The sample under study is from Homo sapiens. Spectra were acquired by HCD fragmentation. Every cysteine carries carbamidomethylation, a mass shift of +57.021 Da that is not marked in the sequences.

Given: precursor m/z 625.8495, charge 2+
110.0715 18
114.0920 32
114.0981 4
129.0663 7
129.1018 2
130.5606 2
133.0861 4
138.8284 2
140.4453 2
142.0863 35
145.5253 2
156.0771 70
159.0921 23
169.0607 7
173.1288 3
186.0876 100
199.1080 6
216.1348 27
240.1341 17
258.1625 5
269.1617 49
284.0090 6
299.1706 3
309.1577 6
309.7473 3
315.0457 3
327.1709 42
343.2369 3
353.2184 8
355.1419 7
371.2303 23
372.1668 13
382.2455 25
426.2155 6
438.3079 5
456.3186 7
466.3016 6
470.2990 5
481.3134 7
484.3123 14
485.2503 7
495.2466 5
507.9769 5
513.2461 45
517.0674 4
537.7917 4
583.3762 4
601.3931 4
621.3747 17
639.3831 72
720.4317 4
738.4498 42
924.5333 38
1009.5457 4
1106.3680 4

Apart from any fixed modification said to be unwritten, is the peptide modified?
Yes, the following: acetylation on the N-terminus.

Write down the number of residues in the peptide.
It has 11 residues.

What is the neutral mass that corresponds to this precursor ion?
Take the m/z, subtract 1.00728, multiply what remains by 2, and you get 1249.684 Da.

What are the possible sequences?
1. [Acetyl]-VGQWVGTVLLH 99%

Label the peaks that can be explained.
y1 +H: 156.0771
y2 +L: 269.1617
y3 +L: 382.2455
y4 +V: 481.3134
y6 +GT: 639.3831
y7 +V: 738.4498
y8 +W: 924.5333
b1 +[Acetyl]-V: 142.0863
b2 +G: 199.1080
b4 +QW: 513.2461
y6-18: 621.3747
b3-18: 309.1577
a1: 114.0920
a3: 299.1706
a4: 485.2503
int. GQ: 186.0876
int. GTVL: 371.2303
int. GQW: 372.1668
H immonium: 110.0715
W immonium: 159.0921